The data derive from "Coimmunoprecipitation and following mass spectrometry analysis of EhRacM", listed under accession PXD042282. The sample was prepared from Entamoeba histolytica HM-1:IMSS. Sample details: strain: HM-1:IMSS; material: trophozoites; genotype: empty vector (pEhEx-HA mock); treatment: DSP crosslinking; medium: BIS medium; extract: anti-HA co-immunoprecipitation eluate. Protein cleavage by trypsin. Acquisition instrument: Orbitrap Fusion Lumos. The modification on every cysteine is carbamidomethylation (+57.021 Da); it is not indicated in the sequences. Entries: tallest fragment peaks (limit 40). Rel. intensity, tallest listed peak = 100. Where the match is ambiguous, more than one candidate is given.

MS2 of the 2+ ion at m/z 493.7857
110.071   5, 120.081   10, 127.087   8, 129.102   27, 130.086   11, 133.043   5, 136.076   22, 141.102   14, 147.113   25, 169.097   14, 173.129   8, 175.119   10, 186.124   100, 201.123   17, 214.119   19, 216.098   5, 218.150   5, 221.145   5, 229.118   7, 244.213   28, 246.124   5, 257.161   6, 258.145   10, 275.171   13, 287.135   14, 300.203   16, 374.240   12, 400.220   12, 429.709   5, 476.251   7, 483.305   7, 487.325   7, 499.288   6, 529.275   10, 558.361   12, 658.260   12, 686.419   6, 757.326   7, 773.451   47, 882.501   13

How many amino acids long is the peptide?
Length: 9 residues.

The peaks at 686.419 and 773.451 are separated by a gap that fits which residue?
They sit 87.032 apart, and that matches serine (S) (residue mass 87.032).

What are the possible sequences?
NVSQALVQK
Conf.: 99%
Alternative assignments: nothing close

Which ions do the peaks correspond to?
y1-H2O 129.102; y1-NH3 130.086; y1 147.113; a2 186.124; b2 214.119; SQ internal 216.098; y2-H2O 257.161; y2-NH3 258.145; y2 275.171; SQA internal 287.135; y3 374.240; SQAL internal 400.220; y4 487.325; y5 558.361; y6 686.419; y7 773.451